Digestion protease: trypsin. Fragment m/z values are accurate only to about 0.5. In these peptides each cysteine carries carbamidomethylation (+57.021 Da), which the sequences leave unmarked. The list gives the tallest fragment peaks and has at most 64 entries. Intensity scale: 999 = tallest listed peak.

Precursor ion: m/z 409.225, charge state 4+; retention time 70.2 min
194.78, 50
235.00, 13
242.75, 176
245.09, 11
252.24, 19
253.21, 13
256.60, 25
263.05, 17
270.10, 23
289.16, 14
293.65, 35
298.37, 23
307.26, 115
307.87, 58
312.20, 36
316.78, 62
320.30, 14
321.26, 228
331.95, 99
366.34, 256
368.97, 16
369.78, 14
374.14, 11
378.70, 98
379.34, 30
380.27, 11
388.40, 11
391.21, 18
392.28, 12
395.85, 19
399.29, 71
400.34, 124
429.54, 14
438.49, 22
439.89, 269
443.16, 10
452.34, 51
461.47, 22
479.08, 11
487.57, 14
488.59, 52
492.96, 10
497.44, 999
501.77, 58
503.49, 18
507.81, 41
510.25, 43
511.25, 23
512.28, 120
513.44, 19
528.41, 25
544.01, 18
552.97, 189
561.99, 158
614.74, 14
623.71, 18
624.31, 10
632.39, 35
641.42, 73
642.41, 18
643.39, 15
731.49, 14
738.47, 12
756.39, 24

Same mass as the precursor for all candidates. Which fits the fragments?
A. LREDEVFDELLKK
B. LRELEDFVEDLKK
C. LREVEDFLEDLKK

LRELEDFVEDLKK, labeled B. Matched ions (b and y): 10 for A, 25 for B and 13 for C.

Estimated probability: 99%
Peaks accounted for: 194.78 [y(3)++], 632.39 [y(5)+], 316.78 [y(5)++], 366.34 [y(6)++], 439.89 [y(7)++], 497.44 [y(8)++], 331.95 [y(8)+++], 561.99 [y(9)++], 270.10 [b(2)+], 399.29 [b(3)+], 512.28 [b(4)+], 641.42 [b(5)+], 321.26 [b(5)++], 756.39 [b(6)+], 378.70 [b(6)++], 452.34 [b(7)++], 552.97 [y(9)-H2O++], 513.44 [b(4)+ 13C], 642.41 [b(5)+ 13C]